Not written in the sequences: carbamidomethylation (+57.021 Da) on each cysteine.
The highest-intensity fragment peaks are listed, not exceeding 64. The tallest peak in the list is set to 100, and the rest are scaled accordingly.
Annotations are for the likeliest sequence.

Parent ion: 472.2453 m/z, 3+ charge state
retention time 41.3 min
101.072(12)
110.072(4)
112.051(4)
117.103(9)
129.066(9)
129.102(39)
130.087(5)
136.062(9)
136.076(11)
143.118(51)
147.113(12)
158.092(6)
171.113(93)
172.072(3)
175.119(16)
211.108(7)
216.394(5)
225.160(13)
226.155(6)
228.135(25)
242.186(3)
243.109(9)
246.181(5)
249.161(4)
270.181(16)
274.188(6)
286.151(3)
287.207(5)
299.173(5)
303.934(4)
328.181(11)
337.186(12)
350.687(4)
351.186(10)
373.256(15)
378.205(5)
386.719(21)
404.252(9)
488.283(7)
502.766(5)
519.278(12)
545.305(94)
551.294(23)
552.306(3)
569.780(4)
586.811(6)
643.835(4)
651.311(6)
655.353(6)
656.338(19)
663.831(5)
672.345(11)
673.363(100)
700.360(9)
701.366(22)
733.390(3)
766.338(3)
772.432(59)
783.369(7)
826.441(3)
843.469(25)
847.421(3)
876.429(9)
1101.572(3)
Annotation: 101.07 -> a2, 129.07 -> b2, 129.10 -> y1-H2O, 130.09 -> y1-NH3, 147.11 -> y1, 243.11 -> b3, 246.18 -> y2, 404.25 -> y4, 502.77 -> y9 2+, 519.28 -> y5, 551.29 -> y10 2+, 586.81 -> y11 2+, 643.84 -> y12 2+, 663.83 -> y13-NH3 2+, 672.35 -> y13 2+, 766.34 -> b8-NH3, 783.37 -> b8, 876.43 -> y8, 1101.57 -> y10
Shortlist:
  AGNAPKDEIDSAVK (prob. 99%)
Monoisotopic mass: 1413.7100 Da | Precursor mass error: +2.9 ppm | Explained intensity: 20% | Cleavages seen: 11 of 13 | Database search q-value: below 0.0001 | Protein's organism: Mus musculus

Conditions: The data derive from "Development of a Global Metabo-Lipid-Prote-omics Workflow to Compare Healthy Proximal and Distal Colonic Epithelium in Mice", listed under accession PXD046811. Sample source (organism): Mus musculus. Digestion enzyme: trypsin. Spectra were recorded on Q Exactive HF-X using HCD fragmentation.